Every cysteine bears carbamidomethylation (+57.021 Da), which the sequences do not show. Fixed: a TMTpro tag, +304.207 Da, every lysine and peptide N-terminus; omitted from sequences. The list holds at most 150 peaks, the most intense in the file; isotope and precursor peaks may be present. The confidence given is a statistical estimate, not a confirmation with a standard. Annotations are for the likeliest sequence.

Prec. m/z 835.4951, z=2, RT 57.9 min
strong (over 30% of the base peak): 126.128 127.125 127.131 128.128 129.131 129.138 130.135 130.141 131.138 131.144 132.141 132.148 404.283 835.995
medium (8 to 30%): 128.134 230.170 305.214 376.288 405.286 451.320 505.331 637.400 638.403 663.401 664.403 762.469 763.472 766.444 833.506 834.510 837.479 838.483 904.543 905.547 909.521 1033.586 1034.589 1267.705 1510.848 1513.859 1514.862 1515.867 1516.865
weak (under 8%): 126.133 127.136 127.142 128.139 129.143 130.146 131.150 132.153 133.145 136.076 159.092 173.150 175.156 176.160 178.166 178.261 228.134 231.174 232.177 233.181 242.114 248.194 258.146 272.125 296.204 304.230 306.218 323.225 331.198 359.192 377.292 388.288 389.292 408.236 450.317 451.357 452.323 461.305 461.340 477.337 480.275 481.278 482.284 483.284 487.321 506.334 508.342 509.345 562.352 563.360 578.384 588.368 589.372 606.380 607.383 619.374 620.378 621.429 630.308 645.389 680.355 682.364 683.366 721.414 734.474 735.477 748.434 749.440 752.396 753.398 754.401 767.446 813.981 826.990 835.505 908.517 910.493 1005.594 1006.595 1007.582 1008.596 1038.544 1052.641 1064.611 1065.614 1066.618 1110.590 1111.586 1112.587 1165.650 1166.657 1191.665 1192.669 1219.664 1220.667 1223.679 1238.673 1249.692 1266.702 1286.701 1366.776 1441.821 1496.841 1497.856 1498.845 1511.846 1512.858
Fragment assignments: 451.320 y1 | 637.400 y2 | 766.444 y3 | 837.479 y4 | 908.517 y5 | 1007.582 y6 | 1064.611 y7 | 1165.650 y8 | 1266.702 y9 | 404.283 b1 | 505.331 b2 | 606.380 b3 | 663.401 b4 | 762.469 b5 | 833.506 b6 | 904.543 b7 | 1033.586 b8 | 1219.664 b9 | 748.434 y3-H2O | 487.321 b2-H2O | 588.368 b3-H2O | 645.389 b4-H2O | 376.288 a1 | 477.337 a2 | 578.384 a3 | 734.474 a5 | 1005.594 a8 | 1191.665 a9 | 228.134 int GVA | 258.146 int TGV | 272.125 int AAE | 359.192 int TTGV | 159.092 W immonium | 305.214 whole tag | 126.128 reporter | 126.133 reporter | 127.125 reporter | 127.131 reporter | 127.136 reporter | 128.128 reporter | 128.134 reporter | 128.139 reporter | 129.131 reporter | 129.138 reporter | 129.143 reporter | 130.135 reporter | 130.141 reporter | 130.146 reporter | 131.138 reporter | 131.144 reporter | 131.150 reporter | 132.141 reporter | 132.148 reporter | 132.153 reporter | 133.145 reporter | 306.218 whole tag M+1 | 377.292 a1 M+1 | 405.286 b1 M+1 | 452.323 y1 M+1 | 506.334 b2 M+1 | 589.372 b3-H2O M+1 | 607.383 b3 M+1 | 638.403 y2 M+1 | 664.403 b4 M+1 | 735.477 a5 M+1 | 749.440 y3-H2O M+1 | 763.472 b5 M+1 | 767.446 y3 M+1 | 834.510 b6 M+1 | 838.483 y4 M+1 | 905.547 b7 M+1 | 1006.595 a8 M+1
Peptide: VTTGVAAEWK (secure, 99%)
Modifications: only the fixed ones
Mass error: +3.6 ppm
Explained intensity: 80%
Neutral mass: 1668.976 Da
Residues whose order the peaks leave open: none

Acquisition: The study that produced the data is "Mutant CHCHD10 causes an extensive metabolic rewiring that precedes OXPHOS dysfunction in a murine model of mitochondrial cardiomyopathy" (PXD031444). This sample is of Mus musculus origin. Experimental condition: material: heart. Digestion was done with trypsin. Precursors were fragmented using HCD; instrument: Orbitrap Fusion Lumos.